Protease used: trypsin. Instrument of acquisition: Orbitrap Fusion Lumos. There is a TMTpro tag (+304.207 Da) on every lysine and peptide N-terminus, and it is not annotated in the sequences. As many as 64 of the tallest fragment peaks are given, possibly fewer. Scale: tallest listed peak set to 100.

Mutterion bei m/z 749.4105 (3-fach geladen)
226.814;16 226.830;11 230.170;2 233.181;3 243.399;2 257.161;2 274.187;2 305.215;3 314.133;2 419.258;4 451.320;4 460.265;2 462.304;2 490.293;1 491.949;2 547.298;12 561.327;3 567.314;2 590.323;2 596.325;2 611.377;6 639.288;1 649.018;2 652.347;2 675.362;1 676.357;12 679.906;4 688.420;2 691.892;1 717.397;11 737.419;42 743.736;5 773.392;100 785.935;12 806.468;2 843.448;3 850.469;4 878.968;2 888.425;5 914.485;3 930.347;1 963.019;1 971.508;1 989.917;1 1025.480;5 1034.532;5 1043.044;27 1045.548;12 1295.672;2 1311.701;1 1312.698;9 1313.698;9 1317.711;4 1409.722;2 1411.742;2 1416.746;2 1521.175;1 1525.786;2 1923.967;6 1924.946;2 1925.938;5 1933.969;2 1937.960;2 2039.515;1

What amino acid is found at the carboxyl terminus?
R (arginine).

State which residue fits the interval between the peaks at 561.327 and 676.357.
With a residue mass of 115.027, aspartate (D) matches the gap of 115.030.

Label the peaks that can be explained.
ion	m/z
y2 +VR	274.187
y3 +W	460.265
y4 +S	547.298
y6 +PE	773.392
y7 +D	888.425
y8 +H	1025.480
y11²⁺ +DIK	843.448
y12²⁺ +A	878.968
y13²⁺ +A	914.485
b1 +N	419.258
b2 +A	490.293
b3 +A	561.327
b4 +D	676.357
b6²⁺ +IK	611.377
b7²⁺ +H	679.906
b8²⁺ +D	737.419
b10²⁺ +PE	850.469
y2-NH3	257.161
a2	462.304
precursor-NH3³⁺	743.736
int(PES)	314.133
tag ion	305.215

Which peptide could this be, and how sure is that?
NAADIKHDPESWVR
Chance of being right: 99%
Could also be: none found

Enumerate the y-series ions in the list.
y2, y3, y4, y6, y7, y8, y11, y12 and y13.